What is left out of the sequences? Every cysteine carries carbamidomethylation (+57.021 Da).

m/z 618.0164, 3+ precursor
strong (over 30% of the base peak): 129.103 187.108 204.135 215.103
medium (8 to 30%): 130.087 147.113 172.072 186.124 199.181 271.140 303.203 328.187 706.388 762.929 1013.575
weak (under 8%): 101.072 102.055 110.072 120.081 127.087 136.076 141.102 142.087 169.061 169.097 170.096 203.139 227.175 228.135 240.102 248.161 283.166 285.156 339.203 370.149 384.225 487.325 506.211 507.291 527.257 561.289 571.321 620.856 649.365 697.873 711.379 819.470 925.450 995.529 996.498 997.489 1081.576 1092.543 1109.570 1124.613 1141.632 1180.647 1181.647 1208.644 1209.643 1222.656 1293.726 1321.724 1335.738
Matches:
#1 DVLLNGVQPSRADALVGK (99%)
Monoisotopic mass: 1851.0214 Da
Mass error: +3.2 ppm
Bonds covered: 11 of 17
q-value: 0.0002
Species: Equus caballus
Precursor neutral mass: 1851.027 Da
Residues the ladder does not order: D1-V2, P9-D13, A14-L15
Peak annotations: 147.113 is y1 | 204.135 is y2 | 303.203 is y3 | 487.325 is y5 | 1013.575 is y10 | 507.291 is y10^2+ | 1141.632 is y11 | 571.321 is y11^2+ | 620.856 is y12^2+ | 649.365 is y13^2+ | 706.388 is y14^2+ | 762.929 is y15^2+ | 819.470 is y16^2+ | 215.103 is b2 | 328.187 is b3 | 129.103 is y1-18 | 130.087 is y1-17 | 186.124 is y2-18 | 1124.613 is y11-17 | 697.873 is y14-17^2+ | 187.108 is a2 | 172.072 is internal-NG | 199.181 is internal-LL-28 | 227.175 is internal-LL | 228.135 is internal-LN | 271.140 is internal-NGV | 285.156 is internal-LNG | 384.225 is internal-LNGV | 527.257 is internal-PSRAD | 101.072 is imm Q

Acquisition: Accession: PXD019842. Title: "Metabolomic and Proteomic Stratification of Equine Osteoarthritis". The origin of the sample is Equus caballus. Experimental condition: material: synovial fluid; extract: ProteoMiner depleted. The proteins were cleaved with trypsin. Mass spectrometer used: Q Exactive.